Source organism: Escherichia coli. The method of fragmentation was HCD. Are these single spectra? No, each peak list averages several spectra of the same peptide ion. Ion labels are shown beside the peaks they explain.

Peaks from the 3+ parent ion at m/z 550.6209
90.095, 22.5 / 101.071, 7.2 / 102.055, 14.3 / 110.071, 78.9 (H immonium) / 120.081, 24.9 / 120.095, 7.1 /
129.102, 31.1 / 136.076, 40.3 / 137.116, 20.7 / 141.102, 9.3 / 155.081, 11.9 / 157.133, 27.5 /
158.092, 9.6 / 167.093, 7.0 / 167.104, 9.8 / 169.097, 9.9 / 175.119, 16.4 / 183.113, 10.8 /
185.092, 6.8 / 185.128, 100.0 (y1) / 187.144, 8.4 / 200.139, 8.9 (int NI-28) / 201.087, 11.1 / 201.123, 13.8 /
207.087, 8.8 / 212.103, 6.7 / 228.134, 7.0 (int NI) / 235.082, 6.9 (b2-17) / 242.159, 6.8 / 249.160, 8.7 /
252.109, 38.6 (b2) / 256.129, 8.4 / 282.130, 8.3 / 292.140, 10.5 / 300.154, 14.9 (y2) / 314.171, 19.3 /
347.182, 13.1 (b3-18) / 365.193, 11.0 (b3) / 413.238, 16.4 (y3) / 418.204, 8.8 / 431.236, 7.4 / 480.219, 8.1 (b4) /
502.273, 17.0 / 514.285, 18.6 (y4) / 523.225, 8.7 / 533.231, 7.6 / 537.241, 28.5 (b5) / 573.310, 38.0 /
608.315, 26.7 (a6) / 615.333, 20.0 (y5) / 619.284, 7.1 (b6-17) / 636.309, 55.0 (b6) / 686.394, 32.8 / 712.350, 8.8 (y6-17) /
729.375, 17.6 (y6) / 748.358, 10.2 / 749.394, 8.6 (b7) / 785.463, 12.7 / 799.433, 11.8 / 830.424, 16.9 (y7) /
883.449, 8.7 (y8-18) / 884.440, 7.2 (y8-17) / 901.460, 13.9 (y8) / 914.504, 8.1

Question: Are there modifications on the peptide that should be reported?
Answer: Yes: a heavy SILAC label on R15.

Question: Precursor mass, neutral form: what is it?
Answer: The value is 1648.841 Da, the product of (m/z − 1.00728) and 3.

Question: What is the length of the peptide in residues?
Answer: Residue count: 15.

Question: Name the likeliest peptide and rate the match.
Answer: HNIDGVIATNTTLDR(+10.01)
Confidence: 0.99

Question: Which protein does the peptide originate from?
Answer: Dihydroorotate dehydrogenase (quinone) (pyrD, P0A7E1), residues 237 to 251.

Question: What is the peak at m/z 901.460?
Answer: Peak at m/z 901.460, assigned y8: the last 8 residues (ATNTTLDR), charge 1+.

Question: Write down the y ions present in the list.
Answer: y1, y2, y3, y4, y5, y6, y7 and y8.

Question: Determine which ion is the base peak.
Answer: The signal at m/z 185.128 corresponds to y1, namely the last residue (R), charge 1+.